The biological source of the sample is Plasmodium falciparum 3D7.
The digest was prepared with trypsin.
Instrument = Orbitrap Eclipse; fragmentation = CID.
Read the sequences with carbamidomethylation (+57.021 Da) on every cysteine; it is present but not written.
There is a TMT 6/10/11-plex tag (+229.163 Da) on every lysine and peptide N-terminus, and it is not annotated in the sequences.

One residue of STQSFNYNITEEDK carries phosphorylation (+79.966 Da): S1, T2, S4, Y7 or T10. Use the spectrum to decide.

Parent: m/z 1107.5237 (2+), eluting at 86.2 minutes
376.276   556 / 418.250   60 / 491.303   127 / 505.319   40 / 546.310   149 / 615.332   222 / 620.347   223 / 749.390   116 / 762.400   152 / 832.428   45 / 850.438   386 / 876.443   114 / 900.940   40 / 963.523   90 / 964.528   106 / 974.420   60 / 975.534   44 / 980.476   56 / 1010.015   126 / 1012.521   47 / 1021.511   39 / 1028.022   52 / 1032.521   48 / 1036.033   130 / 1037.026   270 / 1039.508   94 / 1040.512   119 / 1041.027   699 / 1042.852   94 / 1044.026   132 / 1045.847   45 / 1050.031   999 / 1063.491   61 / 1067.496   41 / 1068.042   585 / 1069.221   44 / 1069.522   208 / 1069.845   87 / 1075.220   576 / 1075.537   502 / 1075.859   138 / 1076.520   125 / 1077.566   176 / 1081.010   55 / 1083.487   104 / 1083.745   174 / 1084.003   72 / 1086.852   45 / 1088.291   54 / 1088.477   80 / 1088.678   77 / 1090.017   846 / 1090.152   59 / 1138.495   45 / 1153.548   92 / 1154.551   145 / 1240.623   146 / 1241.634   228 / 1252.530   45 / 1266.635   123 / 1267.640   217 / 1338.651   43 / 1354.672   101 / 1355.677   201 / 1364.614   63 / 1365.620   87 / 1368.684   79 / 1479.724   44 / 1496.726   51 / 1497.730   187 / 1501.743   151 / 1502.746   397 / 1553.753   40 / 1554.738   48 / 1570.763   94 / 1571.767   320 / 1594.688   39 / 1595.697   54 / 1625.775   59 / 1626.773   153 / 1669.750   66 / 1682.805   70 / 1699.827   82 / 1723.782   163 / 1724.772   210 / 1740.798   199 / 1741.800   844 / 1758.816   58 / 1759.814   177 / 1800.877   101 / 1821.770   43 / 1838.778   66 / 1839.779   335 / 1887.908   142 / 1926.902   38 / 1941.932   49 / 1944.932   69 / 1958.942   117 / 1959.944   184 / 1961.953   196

Modification at S4 explains b(2) at 418.250 and b(3) at 546.310; modification at T2 does not. S4, not S1, is consistent with b(2) at 418.250 and b(3) at 546.310. Evidence: y(8) at 1240.623, y(9) at 1354.672 and y(10) at 1501.743. Fits S4. Does not fit Y7. The location is S4: STQS[+79.9663]FNYNITEEDK.

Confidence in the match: firm, 99%
Identified fragments: 376.276: y(1) | 418.250: b(2) | 491.303: y(2) | 546.310: b(3) | 615.332: b(4)-H3PO4 | 620.347: y(3) | 749.390: y(4) | 762.400: b(5)-H3PO4 | 832.428: y(5)-H2O | 850.438: y(5) | 876.443: b(6)-H3PO4 | 963.523: y(6) | 964.528: y(6) M+1 | 974.420: b(6) | 1039.508: b(7)-H3PO4 | 1040.512: b(7)-H3PO4 M+1 | 1077.566: y(7) | 1153.548: b(8)-H3PO4 | 1240.623: y(8) | 1266.635: b(9)-H3PO4 | 1354.672: y(9) | 1364.614: b(9) | 1365.620: b(9) M+1 | 1496.726: b(11)-H3PO4 | 1501.743: y(10) | 1570.763: y(11)-H3PO4 | 1594.688: b(11) | 1595.697: b(11) M+1 | 1625.775: b(12)-H3PO4 | 1740.798: b(13)-H3PO4 | 1838.778: b(13)